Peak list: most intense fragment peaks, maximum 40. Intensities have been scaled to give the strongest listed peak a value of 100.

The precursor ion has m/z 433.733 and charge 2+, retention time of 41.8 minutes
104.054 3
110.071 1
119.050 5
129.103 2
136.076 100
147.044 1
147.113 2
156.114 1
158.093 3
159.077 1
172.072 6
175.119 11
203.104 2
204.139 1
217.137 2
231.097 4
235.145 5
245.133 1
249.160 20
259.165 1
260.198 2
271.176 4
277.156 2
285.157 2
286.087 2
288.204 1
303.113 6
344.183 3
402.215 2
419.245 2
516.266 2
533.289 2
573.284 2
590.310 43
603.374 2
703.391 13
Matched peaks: [(175.119, "y1 +R"), (288.204, "y2 +L"), (419.245, "y3 +M"), (533.289, "y4 +N"), (590.310, "y5 +G"), (703.391, "y6 +L"), (277.156, "b2 +YL"), (158.093, "y1-NH3"), (271.176, "y2-NH3"), (402.215, "y3-NH3"), (516.266, "y4-NH3"), (573.284, "y5-NH3"), (249.160, "a2"), (172.072, "int GN"), (217.137, "int ML-CO"), (245.133, "int ML"), (285.157, "int LGN"), (303.113, "int GNM"), (104.054, "immonium M"), (136.076, "immonium Y")]
Shortlist: {"YLGNMLR": "99%"}
Modifications: none; Elemental formula: C38H63N11O10S; Intensity explained: 87%; Backbone bonds with an ion: 6 of 6; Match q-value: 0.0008; Observed mass: 865.451 Da

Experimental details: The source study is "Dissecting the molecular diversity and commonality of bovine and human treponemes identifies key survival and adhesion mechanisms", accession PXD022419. Experimental condition: material: cell pellet. Cleaved with trypsin. The mass spectrometer used for acquisition was Q Exactive.